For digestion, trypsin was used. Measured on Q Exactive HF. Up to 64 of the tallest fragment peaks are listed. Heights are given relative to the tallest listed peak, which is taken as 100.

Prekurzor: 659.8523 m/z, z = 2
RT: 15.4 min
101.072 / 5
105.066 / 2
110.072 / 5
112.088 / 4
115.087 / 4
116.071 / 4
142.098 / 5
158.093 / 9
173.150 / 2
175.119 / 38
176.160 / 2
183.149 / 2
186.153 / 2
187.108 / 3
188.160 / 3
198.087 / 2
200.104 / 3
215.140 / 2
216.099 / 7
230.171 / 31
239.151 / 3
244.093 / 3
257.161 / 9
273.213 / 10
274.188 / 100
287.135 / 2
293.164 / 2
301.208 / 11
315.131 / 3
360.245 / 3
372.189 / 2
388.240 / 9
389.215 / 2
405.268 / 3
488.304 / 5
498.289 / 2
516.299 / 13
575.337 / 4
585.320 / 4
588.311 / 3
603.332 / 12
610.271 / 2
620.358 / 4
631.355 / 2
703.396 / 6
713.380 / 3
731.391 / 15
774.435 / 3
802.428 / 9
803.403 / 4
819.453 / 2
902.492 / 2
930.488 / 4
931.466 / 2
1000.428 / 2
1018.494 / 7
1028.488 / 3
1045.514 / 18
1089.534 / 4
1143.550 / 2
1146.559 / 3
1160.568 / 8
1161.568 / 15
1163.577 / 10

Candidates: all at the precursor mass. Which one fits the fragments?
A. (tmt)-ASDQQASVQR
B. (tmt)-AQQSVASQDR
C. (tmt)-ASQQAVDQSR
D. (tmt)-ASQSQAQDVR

D, (tmt)-ASQSQAQDVR. The number of matched b and y ions is 5 for A, 3 for B, 7 for C and 15 for D.

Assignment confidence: almost certain
Fragment assignments:
ion	m/z
Imm-Q	101.072
Imm-R-NH3	112.088
y1-NH3	158.093
y1	175.119
internal SQ-H2O	198.087
internal QA	200.104
internal SQ	216.099
cleaved tag	230.171
internal QD	244.093
y2-NH3	257.161
a1	273.213
y2	274.188
internal SQA	287.135
b1	301.208
internal AQD	315.131
a2	360.245
y3-NH3	372.189
b2	388.240
y3	389.215
a3	488.304
b3-H2O	498.289
b3	516.299
a4	575.337
b4-H2O	585.320
y5	588.311
b4	603.332
a5	703.396
b5-H2O	713.380
b5	731.391
a6	774.435
b6	802.428
y7	803.403
a7	902.492
b7	930.488
y8	931.466
y9	1018.494
b8-NH3	1028.488
b8	1045.514